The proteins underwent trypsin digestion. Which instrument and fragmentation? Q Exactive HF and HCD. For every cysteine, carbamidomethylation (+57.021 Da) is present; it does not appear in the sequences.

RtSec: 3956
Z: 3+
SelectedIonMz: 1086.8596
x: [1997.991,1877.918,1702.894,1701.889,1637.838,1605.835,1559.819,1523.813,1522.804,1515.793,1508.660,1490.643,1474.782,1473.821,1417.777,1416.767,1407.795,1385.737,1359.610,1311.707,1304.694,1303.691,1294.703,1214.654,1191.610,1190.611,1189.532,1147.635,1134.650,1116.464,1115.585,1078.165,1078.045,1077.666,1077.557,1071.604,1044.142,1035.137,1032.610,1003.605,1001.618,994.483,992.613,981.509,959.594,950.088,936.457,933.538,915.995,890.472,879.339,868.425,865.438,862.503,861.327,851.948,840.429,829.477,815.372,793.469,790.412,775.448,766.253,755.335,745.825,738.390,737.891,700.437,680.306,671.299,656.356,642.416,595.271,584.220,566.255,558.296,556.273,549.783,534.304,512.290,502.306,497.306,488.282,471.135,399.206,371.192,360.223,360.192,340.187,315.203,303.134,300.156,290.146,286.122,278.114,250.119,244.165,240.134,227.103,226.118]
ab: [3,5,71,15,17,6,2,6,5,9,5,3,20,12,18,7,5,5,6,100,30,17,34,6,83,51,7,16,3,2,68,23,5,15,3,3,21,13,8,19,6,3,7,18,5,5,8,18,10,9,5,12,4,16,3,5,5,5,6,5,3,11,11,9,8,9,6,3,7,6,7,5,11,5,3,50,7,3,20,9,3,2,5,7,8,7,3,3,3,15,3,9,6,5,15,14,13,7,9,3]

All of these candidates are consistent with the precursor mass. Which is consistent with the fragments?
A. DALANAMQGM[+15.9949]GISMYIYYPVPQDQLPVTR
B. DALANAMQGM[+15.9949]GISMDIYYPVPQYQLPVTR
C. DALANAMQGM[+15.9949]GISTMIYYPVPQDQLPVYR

C. Ion types: b and y; matched: 5 for A, 5 for B and 17 for C.

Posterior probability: 90%
Close rivals: DALANAM[+15.9949]QGMGISTMIYYPVPQDQLPVYR [5%]
Explained peaks for the first candidate: 1311.707 = y11; 1115.585 = y9; 558.296 = y9^2; 534.304 = y4; 1474.782 = y12; 1637.838 = y13; 775.448 = y6; 890.472 = y7; 738.390 = y12^2 isotope; 300.156 = b3; 1189.532 = b12; 556.273 = b6; 371.192 = b4; 656.356 = y11^2; 1214.654 = y10; 737.891 = y12^2; 1359.610 = b14-18; 815.372 = b8; 1508.660 = b15; 360.192 = int. YPV; 549.783 = y9-17^2; 1490.643 = b15-18